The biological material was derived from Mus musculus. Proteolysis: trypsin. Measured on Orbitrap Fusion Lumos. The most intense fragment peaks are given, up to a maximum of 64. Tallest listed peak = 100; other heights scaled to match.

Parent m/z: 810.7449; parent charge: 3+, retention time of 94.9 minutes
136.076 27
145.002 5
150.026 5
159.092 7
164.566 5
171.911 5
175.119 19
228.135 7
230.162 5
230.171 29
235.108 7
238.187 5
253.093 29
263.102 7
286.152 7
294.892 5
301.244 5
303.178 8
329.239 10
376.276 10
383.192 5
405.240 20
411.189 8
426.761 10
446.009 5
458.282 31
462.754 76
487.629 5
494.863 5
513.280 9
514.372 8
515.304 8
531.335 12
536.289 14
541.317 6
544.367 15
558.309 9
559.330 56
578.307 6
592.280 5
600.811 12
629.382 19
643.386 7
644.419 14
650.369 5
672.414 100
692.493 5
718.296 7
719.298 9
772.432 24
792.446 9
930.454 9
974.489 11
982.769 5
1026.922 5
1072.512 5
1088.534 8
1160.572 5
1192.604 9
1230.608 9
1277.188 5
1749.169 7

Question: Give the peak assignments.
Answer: 175.119: y1; 228.135: int(LN); 230.171: cleaved tag; 235.108: int(DF-CO); 253.093: int(HD); 263.102: int(DF); 286.152: y2-NH3; 301.244: a1; 303.178: y2; 329.239: b1; 405.240: b5++; 458.282: b2; 462.754: b6++; 513.280: y4-NH3; 531.335: a3; 536.289: b7++; 541.317: b3-H2O; 559.330: b3; 600.811: b8++; 643.386: y5; 644.419: a4; 672.414: b4; 772.432: y6; 974.489: y8; 1088.534: y9; 1230.608: y11

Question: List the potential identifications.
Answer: {"(tmt)-VETLHDFEAANSDELNLQR": "99%"}

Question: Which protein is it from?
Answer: Amphiphysin (Amph, Q7TQF7), residues 618 to 636; it is shared, with other genes numbering 1.

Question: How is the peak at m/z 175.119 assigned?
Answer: m/z 175.119 is y1: the last residue (R), charge 1+.

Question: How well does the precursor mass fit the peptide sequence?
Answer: Theoretical m/z = 810.7415, thus error = +4.2 ppm.